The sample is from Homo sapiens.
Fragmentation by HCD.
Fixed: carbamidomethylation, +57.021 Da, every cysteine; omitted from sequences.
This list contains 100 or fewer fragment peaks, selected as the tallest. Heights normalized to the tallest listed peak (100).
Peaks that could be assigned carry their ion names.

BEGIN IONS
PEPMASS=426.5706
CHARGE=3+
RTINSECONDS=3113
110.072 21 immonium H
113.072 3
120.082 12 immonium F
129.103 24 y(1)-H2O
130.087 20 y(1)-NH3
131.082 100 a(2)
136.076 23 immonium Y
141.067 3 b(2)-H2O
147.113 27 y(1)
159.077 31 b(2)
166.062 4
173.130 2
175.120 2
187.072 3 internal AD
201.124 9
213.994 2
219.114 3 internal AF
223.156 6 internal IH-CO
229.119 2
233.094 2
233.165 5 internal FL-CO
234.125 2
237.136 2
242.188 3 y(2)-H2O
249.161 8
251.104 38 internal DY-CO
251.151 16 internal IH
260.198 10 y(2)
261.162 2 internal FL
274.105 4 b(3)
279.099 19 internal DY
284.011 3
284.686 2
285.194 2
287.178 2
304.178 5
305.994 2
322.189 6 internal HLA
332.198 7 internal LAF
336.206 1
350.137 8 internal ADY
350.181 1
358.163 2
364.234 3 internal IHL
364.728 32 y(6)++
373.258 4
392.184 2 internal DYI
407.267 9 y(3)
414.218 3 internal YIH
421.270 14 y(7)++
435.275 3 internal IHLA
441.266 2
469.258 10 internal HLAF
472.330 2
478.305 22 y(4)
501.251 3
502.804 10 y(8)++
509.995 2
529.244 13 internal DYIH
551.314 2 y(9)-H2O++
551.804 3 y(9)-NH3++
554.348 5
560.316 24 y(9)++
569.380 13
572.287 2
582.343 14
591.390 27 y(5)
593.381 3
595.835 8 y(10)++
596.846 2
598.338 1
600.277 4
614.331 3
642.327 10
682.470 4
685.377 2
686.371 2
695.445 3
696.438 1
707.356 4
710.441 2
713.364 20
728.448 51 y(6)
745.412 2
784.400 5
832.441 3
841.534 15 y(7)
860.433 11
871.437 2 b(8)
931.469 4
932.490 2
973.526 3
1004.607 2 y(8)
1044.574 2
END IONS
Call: SADYIHLAFLK 99%
Calculated mass: 1276.6816 Da; Error: +6.6 ppm; Share of listed intensity explained: 77%; Backbone bonds with an ion: 10 of 10; Organism: Homo sapiens; Order not shown by the fragments: none